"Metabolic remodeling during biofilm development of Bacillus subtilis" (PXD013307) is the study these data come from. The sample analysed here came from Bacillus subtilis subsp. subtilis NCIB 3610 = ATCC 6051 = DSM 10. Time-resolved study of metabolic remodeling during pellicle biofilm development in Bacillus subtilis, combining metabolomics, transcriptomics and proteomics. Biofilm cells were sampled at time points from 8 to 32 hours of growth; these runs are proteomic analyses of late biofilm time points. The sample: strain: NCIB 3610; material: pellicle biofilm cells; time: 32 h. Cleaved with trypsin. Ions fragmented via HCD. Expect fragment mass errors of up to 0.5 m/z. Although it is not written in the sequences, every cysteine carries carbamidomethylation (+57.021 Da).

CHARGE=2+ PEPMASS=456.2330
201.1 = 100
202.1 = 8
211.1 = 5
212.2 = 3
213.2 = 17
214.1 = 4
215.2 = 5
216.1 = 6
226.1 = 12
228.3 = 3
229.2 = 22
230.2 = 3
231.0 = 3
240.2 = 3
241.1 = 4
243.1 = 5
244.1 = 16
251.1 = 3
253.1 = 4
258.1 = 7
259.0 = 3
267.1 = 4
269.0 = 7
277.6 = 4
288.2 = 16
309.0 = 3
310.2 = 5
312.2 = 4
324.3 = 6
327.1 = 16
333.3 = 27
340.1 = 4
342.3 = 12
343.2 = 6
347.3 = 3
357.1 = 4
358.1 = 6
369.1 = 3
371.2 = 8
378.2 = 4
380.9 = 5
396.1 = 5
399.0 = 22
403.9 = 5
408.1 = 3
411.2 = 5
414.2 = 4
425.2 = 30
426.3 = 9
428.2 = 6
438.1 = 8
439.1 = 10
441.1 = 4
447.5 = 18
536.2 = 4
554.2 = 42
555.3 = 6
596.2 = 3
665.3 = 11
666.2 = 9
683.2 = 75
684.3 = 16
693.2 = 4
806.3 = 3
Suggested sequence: DLEEHLR - 0.80; alternatively DIEEHLR - 0.20
Observed mass: 910.451 Da
Ions assigned (top candidate): y2 288.2, y3 425.2, y4 554.2, y5 683.2, y5²⁺ 342.3, y6²⁺ 399.0, b2 229.2, b3 358.1, y3-NH3 408.1, y4-H2O 536.2, y5-H2O 665.3, y5-H2O²⁺ 333.3, b2-H2O 211.1, b3-H2O 340.1, a2 201.1, a5 596.2, y3+i 426.3, y4+i 555.3, y5+i 684.3